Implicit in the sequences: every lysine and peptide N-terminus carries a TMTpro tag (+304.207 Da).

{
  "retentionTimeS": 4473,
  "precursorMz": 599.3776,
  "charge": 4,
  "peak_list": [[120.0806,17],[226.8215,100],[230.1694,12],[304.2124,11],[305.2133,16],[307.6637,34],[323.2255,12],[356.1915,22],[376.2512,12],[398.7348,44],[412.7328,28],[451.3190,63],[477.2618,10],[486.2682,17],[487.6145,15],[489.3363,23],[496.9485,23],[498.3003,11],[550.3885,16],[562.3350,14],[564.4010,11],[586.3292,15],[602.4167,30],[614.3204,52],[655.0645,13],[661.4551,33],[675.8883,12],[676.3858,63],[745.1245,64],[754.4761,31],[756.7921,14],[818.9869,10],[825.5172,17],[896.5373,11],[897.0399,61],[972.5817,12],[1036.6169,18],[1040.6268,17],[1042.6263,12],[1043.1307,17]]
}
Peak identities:
m/z 451.3190: y1
m/z 304.2124: y2²⁺
m/z 897.0399: y10²⁺
m/z 376.2512: b1
m/z 489.3363: b2
m/z 602.4167: b3
m/z 972.5817: b12²⁺
m/z 305.2133: tag ion
Ranking:
* ALLPLVEEKADRK (prob. 90%)
PTMs: only the fixed ones
Chemical formula: C90[13C]21H191N21[15N]6O29
Calculated mass: 2393.4828 Da
Precursor mass error: -0.6 ppm
Share of listed intensity explained: 23%
Cleavages seen: 5 of 12
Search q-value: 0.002
Residues whose order the peaks leave open: P4-D11

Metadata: The protease used was trypsin. The instrument used was Orbitrap Fusion Lumos.